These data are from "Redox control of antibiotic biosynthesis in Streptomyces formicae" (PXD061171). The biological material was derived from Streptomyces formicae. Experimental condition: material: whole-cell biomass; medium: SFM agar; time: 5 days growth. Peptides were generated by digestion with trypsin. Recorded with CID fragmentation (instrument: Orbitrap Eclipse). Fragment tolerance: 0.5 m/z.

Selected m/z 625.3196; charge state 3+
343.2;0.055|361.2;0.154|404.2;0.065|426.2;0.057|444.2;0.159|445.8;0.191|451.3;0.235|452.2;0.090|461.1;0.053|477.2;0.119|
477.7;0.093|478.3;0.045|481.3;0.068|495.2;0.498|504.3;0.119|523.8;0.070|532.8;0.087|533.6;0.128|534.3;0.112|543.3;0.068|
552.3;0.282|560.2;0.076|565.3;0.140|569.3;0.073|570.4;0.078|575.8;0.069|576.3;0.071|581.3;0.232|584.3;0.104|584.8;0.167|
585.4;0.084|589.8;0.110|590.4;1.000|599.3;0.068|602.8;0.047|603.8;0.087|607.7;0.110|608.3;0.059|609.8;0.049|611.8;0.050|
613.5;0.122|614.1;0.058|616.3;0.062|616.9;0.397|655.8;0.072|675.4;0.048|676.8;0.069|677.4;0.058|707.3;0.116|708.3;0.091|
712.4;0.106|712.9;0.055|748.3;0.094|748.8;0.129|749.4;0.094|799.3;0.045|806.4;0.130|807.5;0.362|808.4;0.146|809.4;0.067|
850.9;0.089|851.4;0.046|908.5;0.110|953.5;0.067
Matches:
1) (+304.21)-DGESLFLTC(+57.02)SVWR (strong, 90%)
PTMs: a TMTpro tag on the N-terminus and carbamidomethylation on C9 | Elemental formula: C77[13C]7H129N19[15N]2O25S | Monoisotopic mass: 1872.9365 Da | Cleavages seen: 5 of 12 | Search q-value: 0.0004 | Order not fixed by the main ion series: D1-L5, L7-T8, C9-V11
Peak identities: y2-H2O (343.2), y2 (361.2), b6(2+) (477.7), b8(2+) (584.8), b4-H2O (675.4), y5 (707.3), b5 (806.4), b12(2+) (850.9), b6 (953.5)